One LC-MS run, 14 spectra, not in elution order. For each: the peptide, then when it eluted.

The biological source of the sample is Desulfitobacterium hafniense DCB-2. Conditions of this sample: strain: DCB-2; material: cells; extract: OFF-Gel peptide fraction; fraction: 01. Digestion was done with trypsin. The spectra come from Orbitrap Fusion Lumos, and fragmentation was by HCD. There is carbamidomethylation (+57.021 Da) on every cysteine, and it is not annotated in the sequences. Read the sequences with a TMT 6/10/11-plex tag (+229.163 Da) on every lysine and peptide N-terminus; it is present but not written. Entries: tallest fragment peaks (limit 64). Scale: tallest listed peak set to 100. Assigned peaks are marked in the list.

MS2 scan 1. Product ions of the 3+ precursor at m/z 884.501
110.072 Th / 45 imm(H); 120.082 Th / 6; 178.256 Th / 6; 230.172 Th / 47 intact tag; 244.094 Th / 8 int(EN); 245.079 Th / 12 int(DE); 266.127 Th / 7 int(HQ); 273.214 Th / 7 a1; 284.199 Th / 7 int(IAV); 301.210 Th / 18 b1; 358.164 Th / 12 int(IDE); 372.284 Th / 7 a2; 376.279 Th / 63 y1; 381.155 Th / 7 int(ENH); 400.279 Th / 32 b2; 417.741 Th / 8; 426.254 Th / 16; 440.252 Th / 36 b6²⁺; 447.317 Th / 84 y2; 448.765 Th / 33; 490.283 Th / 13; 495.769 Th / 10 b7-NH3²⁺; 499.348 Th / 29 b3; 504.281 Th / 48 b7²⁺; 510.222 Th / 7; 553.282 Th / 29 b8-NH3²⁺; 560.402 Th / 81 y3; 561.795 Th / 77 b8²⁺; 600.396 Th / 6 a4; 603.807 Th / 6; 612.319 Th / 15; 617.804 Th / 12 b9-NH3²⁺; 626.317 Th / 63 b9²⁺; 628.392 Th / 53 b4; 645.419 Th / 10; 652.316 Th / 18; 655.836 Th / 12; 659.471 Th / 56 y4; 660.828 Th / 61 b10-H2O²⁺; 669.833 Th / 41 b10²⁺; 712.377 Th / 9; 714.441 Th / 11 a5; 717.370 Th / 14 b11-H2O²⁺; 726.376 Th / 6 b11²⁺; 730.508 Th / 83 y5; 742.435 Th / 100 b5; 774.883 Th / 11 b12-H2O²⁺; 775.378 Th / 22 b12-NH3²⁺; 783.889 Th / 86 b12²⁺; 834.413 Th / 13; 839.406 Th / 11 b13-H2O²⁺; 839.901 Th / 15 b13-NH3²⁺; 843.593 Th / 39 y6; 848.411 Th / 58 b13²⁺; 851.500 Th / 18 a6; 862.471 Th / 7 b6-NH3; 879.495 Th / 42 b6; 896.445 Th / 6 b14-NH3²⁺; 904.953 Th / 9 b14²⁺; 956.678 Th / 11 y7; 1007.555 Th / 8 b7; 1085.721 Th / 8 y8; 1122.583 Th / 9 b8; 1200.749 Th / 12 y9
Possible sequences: {"AVVENHQDESIDELIAVLAK": "confident, 99%"}
RT: 119.6 min

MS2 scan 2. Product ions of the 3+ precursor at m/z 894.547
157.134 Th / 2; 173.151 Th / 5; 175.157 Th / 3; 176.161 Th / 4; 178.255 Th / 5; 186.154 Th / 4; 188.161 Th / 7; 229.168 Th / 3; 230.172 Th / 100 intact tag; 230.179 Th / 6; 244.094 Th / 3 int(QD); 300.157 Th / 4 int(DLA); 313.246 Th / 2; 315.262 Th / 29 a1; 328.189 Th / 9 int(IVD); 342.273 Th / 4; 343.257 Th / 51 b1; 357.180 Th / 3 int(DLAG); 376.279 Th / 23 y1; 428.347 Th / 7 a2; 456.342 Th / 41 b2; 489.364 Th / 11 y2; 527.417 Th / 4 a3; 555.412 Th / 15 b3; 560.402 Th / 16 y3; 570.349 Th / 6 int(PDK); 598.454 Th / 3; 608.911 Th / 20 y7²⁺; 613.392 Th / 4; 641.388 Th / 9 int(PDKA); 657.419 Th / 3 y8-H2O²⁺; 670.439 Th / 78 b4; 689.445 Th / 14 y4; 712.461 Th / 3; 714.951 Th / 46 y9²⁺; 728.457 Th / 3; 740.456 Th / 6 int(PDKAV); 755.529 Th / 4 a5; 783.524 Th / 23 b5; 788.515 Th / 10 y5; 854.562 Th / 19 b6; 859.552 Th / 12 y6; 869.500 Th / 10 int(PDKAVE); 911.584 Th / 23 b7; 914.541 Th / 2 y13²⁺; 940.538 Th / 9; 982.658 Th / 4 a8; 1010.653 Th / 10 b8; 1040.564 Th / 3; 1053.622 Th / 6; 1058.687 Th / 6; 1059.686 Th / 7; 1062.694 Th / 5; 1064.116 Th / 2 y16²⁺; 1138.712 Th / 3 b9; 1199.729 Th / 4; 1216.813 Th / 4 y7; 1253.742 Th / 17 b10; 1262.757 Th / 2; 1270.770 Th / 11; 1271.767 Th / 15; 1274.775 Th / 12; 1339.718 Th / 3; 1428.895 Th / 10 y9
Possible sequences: {"IIVDLAGVQDPDKAVEALK": "confident, 99%"}
RT: 112.5 min

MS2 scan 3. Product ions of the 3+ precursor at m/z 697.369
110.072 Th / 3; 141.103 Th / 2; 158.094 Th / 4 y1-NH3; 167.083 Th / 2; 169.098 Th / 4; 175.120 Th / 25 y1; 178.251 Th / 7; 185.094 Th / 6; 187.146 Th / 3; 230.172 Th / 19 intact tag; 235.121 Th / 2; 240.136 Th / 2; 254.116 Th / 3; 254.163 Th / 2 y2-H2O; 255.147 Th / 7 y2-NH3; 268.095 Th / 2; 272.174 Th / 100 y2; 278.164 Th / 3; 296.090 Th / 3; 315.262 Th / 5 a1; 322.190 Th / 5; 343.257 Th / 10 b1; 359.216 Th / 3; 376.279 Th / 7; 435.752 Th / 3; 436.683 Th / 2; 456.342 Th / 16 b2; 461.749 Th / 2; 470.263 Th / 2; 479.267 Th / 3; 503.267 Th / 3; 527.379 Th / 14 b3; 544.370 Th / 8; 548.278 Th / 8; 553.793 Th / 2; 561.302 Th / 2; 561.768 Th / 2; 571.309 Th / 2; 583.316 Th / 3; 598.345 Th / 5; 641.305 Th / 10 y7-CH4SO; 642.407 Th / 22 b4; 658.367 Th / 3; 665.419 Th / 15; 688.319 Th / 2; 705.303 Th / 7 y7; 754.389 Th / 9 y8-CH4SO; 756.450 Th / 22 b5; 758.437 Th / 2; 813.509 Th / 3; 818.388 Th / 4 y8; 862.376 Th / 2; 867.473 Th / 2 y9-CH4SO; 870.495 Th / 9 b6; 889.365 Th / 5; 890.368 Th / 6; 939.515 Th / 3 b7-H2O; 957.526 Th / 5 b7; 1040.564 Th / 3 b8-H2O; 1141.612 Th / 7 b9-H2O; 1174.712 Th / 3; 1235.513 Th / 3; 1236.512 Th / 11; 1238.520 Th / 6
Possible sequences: {"ILADNNSTTIIGGM(+15.99)GDPR": "confident, 99%"}
RT: 86.0 min

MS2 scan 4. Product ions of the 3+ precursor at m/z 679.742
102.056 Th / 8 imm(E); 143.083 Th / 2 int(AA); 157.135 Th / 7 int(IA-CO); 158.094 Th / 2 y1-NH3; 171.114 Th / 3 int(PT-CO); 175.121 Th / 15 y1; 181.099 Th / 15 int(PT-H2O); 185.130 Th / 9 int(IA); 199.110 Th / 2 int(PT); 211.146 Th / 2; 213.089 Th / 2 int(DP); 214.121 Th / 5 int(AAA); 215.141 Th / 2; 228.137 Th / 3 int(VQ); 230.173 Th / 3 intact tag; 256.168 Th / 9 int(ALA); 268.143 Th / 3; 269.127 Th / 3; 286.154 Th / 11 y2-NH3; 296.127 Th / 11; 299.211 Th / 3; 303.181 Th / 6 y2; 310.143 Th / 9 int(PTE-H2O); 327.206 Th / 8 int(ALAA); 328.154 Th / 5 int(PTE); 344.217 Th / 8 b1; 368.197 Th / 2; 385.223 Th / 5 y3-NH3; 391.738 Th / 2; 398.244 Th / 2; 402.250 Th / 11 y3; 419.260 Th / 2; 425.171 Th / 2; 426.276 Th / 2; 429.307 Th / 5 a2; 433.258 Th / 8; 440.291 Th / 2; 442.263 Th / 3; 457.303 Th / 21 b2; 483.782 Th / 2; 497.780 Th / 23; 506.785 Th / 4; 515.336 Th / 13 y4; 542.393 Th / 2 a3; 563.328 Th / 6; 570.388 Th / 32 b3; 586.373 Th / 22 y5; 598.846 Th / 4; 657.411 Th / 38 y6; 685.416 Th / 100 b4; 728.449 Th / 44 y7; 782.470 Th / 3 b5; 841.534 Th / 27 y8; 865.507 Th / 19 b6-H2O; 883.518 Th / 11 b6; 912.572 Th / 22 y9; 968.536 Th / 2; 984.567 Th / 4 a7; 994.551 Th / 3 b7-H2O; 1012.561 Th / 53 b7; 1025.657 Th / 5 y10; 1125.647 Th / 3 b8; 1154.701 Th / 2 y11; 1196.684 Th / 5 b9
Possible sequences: {"NLIDPTEIALAAALVQR": "confident, 99%"}
RT: 124.7 min

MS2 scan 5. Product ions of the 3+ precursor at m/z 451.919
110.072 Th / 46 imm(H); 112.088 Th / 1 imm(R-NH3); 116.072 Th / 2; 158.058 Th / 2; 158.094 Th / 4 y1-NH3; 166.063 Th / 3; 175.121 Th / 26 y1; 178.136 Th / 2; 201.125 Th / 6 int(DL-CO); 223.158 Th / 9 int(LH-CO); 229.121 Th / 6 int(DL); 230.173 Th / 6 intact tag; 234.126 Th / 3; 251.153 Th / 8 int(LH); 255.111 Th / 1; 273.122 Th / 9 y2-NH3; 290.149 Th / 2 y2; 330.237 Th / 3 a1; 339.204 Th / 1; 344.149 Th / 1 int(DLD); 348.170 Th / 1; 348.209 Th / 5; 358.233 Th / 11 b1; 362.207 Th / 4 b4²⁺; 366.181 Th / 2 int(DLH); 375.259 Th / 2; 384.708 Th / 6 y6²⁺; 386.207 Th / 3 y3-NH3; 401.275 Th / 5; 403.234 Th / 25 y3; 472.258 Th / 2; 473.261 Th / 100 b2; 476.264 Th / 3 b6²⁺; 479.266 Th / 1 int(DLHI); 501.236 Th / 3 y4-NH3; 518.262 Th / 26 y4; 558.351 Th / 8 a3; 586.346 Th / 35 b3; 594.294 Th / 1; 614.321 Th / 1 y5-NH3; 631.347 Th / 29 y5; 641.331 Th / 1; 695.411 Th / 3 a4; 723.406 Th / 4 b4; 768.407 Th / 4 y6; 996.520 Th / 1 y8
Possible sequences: {"QDLHIDLDR": "confident, 99%"}
RT: 72.5 min

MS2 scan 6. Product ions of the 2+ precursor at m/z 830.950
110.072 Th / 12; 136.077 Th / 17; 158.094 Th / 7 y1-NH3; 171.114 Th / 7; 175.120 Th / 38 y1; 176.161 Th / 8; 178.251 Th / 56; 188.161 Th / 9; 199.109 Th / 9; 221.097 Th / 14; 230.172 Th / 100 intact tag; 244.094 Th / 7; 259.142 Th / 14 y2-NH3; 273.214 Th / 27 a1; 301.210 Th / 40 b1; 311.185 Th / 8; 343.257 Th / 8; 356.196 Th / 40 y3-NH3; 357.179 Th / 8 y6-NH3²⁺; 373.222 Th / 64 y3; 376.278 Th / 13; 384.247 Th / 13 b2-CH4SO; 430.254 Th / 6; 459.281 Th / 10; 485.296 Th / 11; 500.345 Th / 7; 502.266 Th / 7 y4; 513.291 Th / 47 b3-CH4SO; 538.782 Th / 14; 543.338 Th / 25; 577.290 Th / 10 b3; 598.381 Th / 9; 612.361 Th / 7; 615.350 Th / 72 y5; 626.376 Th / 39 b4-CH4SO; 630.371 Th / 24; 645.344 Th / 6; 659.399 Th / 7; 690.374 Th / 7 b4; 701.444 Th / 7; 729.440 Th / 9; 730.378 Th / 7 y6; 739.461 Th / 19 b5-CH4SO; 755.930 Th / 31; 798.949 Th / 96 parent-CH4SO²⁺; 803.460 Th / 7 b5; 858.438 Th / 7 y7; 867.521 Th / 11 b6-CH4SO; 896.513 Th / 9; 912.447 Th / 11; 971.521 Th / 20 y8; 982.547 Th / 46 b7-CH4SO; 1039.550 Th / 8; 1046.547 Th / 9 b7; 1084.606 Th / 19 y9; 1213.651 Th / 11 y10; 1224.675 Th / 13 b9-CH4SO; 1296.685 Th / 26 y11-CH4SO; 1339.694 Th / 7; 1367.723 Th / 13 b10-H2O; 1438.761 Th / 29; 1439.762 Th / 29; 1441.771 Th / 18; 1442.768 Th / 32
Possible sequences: {"AM(+15.99)EILQDLEPTR": "confident, 99%"}
RT: 94.6 min

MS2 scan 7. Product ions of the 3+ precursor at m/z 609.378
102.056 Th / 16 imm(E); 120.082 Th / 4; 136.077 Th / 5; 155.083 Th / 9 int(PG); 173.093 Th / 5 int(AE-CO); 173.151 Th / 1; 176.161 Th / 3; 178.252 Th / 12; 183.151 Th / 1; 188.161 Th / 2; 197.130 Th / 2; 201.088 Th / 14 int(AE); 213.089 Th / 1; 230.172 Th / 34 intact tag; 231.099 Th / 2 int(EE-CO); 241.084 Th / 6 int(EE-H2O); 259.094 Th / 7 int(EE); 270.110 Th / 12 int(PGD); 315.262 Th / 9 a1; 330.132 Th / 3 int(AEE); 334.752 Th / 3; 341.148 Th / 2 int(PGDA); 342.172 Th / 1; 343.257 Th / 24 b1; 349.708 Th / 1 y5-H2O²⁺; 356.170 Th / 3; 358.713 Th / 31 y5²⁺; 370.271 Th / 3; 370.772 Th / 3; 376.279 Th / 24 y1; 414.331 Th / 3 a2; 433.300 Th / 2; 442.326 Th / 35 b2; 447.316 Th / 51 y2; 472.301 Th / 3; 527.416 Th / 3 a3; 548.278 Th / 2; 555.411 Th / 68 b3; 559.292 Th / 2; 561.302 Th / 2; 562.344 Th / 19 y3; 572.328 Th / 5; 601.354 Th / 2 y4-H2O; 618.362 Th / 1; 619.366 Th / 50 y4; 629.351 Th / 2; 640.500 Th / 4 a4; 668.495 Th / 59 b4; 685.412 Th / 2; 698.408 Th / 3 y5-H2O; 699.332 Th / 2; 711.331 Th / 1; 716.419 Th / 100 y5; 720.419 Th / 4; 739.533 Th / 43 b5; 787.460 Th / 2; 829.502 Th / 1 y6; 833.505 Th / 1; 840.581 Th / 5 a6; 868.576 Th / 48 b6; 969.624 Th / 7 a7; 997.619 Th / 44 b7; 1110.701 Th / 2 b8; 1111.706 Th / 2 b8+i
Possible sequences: {"IVLIAEEIPGDAK": "confident, 99%"}
RT: 109.9 min

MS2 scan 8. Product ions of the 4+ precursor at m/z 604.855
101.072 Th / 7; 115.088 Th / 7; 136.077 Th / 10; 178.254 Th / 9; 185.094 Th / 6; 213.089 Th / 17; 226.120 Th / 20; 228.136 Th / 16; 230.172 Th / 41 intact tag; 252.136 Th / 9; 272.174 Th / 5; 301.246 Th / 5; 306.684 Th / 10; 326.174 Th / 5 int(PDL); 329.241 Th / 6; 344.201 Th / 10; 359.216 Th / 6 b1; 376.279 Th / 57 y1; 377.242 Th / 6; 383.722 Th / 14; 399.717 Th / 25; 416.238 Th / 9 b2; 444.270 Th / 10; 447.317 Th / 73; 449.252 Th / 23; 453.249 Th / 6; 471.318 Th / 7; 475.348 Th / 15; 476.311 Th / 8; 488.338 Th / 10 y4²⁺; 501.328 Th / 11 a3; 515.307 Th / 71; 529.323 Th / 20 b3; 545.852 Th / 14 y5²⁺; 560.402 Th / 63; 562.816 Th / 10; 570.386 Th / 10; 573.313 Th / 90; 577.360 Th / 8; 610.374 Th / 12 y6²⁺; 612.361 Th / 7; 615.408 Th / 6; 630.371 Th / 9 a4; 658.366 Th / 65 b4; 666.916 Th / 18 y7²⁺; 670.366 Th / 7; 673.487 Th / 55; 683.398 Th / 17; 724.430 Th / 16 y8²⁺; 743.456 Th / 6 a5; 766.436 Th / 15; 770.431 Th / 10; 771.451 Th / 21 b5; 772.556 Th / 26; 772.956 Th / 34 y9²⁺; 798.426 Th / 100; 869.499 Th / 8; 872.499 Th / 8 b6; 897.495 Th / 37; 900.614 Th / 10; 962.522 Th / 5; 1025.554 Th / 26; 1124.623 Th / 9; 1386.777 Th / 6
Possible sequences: {"EGIEITPDLEDELKK": "confident, 99%"}
RT: 98.2 min

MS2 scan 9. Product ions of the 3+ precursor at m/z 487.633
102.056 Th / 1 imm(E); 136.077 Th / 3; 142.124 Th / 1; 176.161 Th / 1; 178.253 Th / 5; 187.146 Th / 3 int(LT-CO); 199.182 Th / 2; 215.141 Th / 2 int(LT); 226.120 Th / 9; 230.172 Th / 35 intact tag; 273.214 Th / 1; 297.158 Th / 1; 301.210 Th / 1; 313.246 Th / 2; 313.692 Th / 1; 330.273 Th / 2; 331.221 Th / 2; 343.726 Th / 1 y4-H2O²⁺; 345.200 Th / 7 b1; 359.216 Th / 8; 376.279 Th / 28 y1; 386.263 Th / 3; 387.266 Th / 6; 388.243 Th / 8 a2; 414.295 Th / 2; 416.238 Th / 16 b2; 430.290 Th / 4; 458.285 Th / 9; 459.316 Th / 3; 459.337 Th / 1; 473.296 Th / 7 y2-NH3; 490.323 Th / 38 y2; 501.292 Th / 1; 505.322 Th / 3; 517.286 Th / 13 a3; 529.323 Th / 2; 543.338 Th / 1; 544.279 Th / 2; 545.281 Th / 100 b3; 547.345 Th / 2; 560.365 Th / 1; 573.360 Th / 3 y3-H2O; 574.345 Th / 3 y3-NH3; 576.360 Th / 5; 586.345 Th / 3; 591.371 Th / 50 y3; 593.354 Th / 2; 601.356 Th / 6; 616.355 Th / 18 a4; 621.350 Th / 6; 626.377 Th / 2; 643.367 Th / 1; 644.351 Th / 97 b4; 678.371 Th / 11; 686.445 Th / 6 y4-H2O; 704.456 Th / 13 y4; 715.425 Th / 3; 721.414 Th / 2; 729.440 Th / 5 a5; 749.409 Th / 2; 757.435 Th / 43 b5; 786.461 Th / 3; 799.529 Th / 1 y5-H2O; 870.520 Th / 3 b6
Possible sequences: {"DAEVLLTNK": "confident, 99%"}
RT: 84.6 min

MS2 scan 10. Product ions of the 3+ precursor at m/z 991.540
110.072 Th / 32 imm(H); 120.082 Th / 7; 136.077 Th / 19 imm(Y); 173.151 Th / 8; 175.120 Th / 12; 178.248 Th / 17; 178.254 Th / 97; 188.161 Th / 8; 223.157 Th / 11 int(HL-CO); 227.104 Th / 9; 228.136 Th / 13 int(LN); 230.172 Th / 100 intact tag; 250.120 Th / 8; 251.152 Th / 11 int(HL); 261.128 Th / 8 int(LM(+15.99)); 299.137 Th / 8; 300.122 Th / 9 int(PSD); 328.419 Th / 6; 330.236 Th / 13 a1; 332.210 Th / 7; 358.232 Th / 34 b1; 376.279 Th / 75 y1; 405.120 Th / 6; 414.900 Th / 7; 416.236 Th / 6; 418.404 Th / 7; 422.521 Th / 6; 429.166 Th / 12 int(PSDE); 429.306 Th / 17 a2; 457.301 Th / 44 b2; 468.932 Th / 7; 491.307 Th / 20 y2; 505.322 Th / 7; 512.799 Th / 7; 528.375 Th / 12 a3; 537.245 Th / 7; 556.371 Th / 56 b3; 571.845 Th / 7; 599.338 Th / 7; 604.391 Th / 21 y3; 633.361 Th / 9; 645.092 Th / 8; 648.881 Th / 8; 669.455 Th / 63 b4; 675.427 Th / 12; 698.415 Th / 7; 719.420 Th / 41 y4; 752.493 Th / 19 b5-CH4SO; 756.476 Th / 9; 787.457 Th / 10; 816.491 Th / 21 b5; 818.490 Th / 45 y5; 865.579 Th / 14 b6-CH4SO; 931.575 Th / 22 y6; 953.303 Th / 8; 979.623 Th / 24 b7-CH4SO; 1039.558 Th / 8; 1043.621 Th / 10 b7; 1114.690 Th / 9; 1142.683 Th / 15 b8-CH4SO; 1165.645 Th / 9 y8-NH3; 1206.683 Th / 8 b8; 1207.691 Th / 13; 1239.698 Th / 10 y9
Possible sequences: {"QVVLM(+15.99)LNYPSDEVGNHLVDLDK": "confident, 99%"}
RT: 103.7 min

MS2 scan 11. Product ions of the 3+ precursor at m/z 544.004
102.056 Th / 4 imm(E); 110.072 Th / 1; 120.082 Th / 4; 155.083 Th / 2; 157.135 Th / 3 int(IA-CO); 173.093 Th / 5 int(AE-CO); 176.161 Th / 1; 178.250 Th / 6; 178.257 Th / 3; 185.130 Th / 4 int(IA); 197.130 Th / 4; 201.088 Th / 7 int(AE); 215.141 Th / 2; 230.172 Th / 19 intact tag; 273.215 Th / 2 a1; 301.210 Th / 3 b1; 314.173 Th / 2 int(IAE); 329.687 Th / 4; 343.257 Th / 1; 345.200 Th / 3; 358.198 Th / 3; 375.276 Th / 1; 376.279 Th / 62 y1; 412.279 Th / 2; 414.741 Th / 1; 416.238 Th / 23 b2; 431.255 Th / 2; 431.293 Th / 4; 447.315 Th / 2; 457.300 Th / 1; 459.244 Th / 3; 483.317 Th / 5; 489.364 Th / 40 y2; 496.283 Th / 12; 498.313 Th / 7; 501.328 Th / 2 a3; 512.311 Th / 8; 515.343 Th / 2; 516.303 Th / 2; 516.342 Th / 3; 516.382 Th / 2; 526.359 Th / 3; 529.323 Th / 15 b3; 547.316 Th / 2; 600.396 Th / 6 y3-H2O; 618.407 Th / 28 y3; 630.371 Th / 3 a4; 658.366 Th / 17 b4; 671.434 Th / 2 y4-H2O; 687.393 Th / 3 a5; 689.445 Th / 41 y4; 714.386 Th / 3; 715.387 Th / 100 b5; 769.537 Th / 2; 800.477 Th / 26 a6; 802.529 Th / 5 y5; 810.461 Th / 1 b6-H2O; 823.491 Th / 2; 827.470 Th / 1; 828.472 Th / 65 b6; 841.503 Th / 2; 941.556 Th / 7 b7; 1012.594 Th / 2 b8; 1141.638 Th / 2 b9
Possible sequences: {"ADIEGLIAELK": "confident, 99%"}
RT: 120.6 min

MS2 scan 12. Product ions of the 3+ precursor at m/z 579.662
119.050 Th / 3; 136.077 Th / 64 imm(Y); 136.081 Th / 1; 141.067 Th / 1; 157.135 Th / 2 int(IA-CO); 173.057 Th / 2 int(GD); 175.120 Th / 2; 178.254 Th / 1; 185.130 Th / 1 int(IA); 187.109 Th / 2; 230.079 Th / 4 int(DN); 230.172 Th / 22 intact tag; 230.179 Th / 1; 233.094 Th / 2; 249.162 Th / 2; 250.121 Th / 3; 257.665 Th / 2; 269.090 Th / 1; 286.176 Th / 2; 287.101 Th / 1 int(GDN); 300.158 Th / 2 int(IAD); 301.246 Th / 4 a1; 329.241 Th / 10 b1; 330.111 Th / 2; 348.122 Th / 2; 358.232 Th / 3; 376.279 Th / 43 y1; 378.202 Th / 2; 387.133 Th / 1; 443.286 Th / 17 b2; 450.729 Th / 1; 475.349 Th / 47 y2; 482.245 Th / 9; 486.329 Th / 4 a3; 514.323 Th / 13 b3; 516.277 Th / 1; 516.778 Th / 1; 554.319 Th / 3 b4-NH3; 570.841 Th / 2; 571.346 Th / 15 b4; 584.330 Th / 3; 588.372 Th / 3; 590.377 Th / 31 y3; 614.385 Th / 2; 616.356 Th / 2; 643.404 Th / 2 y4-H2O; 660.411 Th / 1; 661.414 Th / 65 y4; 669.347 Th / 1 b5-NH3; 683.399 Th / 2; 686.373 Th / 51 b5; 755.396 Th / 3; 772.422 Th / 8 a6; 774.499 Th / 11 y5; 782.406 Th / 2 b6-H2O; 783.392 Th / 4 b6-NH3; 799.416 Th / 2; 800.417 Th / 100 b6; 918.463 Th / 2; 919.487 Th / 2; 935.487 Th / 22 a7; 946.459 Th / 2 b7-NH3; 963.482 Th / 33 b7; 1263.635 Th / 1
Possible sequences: {"VNAGDNYIADVK": "confident, 99%"}
RT: 83.0 min

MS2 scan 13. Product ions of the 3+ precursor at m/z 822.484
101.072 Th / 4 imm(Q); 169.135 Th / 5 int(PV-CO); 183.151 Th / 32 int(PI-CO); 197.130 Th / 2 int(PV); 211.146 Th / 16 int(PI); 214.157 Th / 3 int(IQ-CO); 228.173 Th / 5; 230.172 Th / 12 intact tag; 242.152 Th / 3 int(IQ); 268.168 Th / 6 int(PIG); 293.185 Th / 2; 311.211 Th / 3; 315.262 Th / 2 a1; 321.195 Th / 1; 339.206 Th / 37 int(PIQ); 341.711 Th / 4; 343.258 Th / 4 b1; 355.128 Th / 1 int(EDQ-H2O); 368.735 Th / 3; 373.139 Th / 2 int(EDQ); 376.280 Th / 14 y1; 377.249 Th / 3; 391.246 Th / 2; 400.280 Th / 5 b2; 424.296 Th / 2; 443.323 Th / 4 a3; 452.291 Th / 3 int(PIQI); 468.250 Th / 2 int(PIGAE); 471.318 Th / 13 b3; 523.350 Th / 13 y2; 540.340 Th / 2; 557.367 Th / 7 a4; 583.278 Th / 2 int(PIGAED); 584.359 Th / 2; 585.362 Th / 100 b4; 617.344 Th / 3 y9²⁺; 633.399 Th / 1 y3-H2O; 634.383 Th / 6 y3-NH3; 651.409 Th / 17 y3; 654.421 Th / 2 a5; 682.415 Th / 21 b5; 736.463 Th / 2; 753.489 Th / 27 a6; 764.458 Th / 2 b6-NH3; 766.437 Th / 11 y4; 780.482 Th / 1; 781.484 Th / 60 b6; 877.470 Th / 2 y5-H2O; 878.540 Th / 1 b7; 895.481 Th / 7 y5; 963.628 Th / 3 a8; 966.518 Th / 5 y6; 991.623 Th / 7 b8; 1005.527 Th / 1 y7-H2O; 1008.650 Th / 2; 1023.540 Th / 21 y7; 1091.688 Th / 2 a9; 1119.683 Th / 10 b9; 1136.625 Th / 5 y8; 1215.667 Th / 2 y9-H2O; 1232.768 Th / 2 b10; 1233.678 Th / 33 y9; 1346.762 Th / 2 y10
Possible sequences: {"LGANPVPIQIPIGAEDQFK": "confident, 99%"}
RT: 114.8 min

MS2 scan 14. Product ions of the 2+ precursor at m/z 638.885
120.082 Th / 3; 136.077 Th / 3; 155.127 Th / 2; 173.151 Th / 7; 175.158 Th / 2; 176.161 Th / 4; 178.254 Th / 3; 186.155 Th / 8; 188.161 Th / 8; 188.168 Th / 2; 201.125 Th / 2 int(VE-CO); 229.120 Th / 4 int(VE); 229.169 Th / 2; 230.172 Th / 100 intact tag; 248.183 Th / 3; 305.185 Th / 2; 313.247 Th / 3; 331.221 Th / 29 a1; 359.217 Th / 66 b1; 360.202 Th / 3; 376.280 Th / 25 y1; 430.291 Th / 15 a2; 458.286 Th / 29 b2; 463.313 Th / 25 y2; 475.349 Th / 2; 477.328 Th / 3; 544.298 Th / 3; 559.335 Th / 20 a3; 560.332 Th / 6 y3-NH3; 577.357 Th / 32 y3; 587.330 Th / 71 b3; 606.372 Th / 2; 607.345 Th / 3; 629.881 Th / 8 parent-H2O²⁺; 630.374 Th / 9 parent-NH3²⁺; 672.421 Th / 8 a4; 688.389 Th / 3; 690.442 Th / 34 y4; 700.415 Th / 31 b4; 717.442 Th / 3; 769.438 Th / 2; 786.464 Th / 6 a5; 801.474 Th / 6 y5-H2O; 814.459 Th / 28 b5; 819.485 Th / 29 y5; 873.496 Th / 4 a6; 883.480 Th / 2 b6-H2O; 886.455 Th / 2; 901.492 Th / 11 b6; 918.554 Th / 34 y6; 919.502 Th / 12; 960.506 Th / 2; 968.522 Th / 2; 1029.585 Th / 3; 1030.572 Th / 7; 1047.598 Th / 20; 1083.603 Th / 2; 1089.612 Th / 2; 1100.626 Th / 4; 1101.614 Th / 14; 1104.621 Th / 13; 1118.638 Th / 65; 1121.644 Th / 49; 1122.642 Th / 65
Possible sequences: {"EVELNSK": "confident, 99%"}
RT: 67.8 min